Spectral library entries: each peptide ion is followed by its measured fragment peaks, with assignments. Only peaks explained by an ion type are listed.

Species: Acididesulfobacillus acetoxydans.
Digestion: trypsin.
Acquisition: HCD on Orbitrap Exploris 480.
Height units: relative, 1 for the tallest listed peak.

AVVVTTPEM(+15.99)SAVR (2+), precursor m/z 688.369
  [143.119, 0.19] a2
  [171.114, 0.54] b2
  [171.150, 0.12] int. VV-CO
  [175.121, 0.12] y1
  [199.146, 0.18] int. VV
  [270.182, 0.77] b3
  [341.257, 0.08] a4
  [369.253, 0.12] b4
  [403.201, 0.18] y7^2
  [444.719, 0.09] y8-H2O^2
  [453.727, 0.08] y8^2
  [470.301, 0.10] b5
  [741.393, 0.36] y7-CH4SO
  [805.392, 1.00] y7
  [842.442, 0.17] y8-CH4SO
  [906.439, 0.50] y8
  [943.490, 0.40] y9-CH4SO
  [1007.487, 0.95] y9
  [1042.568, 0.14] y10-CH4SO
  [1106.560, 0.35] y10
  [1205.638, 0.12] y11
Estimated confidence: almost certain, 99%

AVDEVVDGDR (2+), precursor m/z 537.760
  [143.119, 0.81] a2
  [171.114, 0.29] b2
  [175.120, 0.14] y1
  [217.083, 0.06] int. DE-CO
  [245.078, 0.21] int. DE
  [286.141, 0.17] b3
  [344.146, 0.12] int. VDE
  [347.169, 0.37] y3
  [415.182, 0.15] b4
  [462.197, 0.22] y4
  [561.266, 0.58] y5
  [660.335, 0.35] y6
  [789.378, 0.23] y7
  [904.406, 1.00] y8
Estimated confidence: almost certain, 99%

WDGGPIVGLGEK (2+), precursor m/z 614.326
  [102.055, 0.16] imm. E
  [129.103, 0.86] y1-H2O
  [159.093, 1.00] imm. W
  [274.119, 0.14] a2
  [333.181, 0.15] y3
  [503.287, 0.70] y5
  [602.360, 0.99] y6
  [605.817, 0.58] precursor-NH3^2
  [812.494, 0.54] y8
  [926.535, 0.88] y10
  [1041.568, 0.73] y11
Estimated confidence: almost certain, 99%